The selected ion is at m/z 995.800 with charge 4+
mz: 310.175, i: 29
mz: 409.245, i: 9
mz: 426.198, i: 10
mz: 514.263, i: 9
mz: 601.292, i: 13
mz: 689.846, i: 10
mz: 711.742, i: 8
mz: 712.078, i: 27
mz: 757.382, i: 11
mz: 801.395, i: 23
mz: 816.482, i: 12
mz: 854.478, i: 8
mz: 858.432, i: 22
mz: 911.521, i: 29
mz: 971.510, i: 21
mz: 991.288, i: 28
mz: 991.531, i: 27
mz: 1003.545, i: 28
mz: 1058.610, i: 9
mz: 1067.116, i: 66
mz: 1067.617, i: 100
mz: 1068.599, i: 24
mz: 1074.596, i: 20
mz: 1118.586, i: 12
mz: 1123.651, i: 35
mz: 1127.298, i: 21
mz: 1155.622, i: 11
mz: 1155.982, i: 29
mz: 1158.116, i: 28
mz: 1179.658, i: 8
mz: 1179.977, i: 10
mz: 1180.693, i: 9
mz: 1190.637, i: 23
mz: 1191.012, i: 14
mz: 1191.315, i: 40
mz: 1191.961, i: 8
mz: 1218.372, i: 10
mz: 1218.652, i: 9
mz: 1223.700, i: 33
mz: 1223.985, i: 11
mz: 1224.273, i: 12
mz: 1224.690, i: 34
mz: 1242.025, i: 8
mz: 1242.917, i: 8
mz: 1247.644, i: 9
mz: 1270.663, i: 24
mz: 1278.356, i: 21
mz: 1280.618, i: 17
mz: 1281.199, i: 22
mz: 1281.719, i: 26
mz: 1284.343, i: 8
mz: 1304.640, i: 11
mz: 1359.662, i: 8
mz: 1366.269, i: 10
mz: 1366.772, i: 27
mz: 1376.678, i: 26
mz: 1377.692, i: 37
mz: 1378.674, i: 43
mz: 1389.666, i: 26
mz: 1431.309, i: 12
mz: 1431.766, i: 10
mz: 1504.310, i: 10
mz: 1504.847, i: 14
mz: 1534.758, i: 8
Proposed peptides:
* KEANASGVTLFEGLDSILPPSRPSGLPLRLPLQDVYK with an M+2 precursor (strong, 90%)
Formula: C180H293N47O54 | Monoisotopic mass: 3977.1626 Da | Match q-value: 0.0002 | Residues the ladder does not order: K1-A5, G7-V8, S16-I17, P19-P23, S24-D34, Y36-K37
Fragment ions: 310.175 (y2), 409.245 (y3), 426.198 (b4-17), 514.263 (b5), 601.292 (b6), 711.742 (y19^3+), 712.078 (y19^3+ isotope), 757.382 (b8), 801.395 (b16-18^2+), 854.478 (y23^3+), 858.432 (b9), 971.510 (b10), 1058.610 (y19-17^2+), 1067.116 (y19^2+), 1067.617 (y19^2+ isotope), 1074.596 (y29^3+), 1118.586 (b11), 1123.651 (y20^2+), 1155.622 (y32^3+), 1190.637 (b23^2+), 1223.700 (y22^2+), 1247.644 (b12), 1304.640 (b13), 1366.269 (y25^2+), 1366.772 (y25^2+ isotope), 1504.310 (y27^2+)

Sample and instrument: The sample was prepared from Nematostella vectensis. Protein cleavage by trypsin. Instrument used: Q Exactive. Fragmentation used: HCD.